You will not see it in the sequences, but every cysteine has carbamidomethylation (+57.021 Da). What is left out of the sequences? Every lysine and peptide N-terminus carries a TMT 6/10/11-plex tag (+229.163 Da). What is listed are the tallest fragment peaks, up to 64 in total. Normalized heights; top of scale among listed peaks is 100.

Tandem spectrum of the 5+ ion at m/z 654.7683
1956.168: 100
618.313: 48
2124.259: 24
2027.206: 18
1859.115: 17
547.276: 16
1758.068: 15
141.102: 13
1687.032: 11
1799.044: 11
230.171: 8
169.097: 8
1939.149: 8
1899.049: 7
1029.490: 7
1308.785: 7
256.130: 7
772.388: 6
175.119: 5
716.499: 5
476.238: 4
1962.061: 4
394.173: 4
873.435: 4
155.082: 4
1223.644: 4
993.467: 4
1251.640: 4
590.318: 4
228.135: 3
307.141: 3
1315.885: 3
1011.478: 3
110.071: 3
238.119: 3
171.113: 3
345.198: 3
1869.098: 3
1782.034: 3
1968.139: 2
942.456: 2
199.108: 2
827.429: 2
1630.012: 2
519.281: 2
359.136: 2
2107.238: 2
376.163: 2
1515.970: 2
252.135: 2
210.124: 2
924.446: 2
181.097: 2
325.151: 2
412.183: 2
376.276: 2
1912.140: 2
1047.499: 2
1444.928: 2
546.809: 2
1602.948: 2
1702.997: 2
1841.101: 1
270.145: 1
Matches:
1) DMAAPGTSSVPAPTAGNAEKLEIAKR, high
Mods: only the fixed ones; Calculated mass: 3268.8058 Da; Error: -0.2 ppm; Matched intensity: 81%; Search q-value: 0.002; Source protein: Probable ATP-dependent RNA helicase DDX46 (DDX46, Q7L014); Protein's organism: Homo sapiens; Observed mass: 3268.805 Da; Order taken from the database: P5-G6, K20-E22, I23-K25
Assigned peaks: int AP-CO = 141.102, int PG = 155.082, int AP = 169.097, int PT-CO = 171.113, y1+ = 175.119, int PT-H2O = 181.097, int PT = 199.108, intact tag = 230.171, int PGT-H2O = 238.119, int APT-H2O = 252.135, int PGT = 256.130, int APT = 270.145, b1+ = 345.198, b2+ = 476.238, a3+ = 519.281, b3+ = 547.276, a4+ = 590.318, b4+ = 618.313, y4+ = 716.499, b6+ = 772.388, b7+ = 873.435, b8-H2O+ = 942.456, b9-H2O+ = 1029.490, b9+ = 1047.499, y7+ = 1315.885, y8+ = 1444.928, y9+ = 1515.970, y10+ = 1630.012, y11+ = 1687.032, y12+ = 1758.068, y13-H2O+ = 1841.101, y13+ = 1859.115, y14-NH3+ = 1939.149, y14+ = 1956.168, y15+ = 2027.206, y16-NH3+ = 2107.238, y16+ = 2124.259

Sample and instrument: Sample from Homo sapiens. Sample conditions: strain: iPSC line with NKX2-1 GFP and SFTPC tdTomato reporters; material: iPSC-derived alveolar epithelial type 2 cells; genotype: doxycycline-inducible KRAS G12D in AAVS1; extract: whole proteome; tmt mix: doxycycline vs vehicle. Proteolysis was carried out with trypsin. MS/MS acquired on Q Exactive HF-X. These are deconvoluted peaks, so an ion of higher charge, the precursor included, can appear at its 1+ m/z.